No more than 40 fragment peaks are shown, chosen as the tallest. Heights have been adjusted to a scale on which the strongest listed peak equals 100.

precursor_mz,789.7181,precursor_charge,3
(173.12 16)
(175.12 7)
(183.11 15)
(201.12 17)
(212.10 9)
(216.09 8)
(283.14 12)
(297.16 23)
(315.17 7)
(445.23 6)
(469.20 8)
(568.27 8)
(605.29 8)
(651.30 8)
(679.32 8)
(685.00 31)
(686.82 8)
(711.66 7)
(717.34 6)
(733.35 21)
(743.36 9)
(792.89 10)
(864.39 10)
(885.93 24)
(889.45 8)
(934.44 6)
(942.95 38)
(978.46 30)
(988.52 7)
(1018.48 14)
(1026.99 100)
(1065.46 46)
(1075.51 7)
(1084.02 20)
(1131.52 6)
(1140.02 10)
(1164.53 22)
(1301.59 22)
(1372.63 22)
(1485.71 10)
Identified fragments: 212.10 is internal NP, 216.09 is internal TN, 283.14 is internal NPA, 297.16 is b3-H2O, 315.17 is b3, 469.20 is internal PANGE, 568.27 is internal PANGEV, 605.29 is y5, 651.30 is y12²⁺, 685.00 is y20³⁺, 686.82 is y13²⁺, 733.35 is y7, 743.36 is y14²⁺, 792.89 is y15²⁺, 864.39 is y8, 885.93 is y17²⁺, 934.44 is y18-NH3²⁺, 942.95 is y18²⁺, 1018.48 is y20-NH3²⁺, 1026.99 is y20²⁺, 1065.46 is y10, 1075.51 is y21-NH3²⁺, 1084.02 is y21²⁺, 1164.53 is y11, 1301.59 is y12, 1372.63 is y13, 1485.71 is y14
Call: VTNPANGEVIAHVSNMGAAETER, 99%
Calculated monoisotopic mass: 2366.1285 Da
Mass error: +1.7 ppm
Share of listed intensity explained: 78%
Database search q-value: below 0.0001
Precursor neutral mass: 2366.132 Da
Residues the ladder does not order: V1-T2, P4-A5, G7-E8, S14-N15, G17-A18, A19-R23

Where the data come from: Sample: Photorhabdus laumondii. The sample was digested using trypsin. MS instrument: Q Exactive.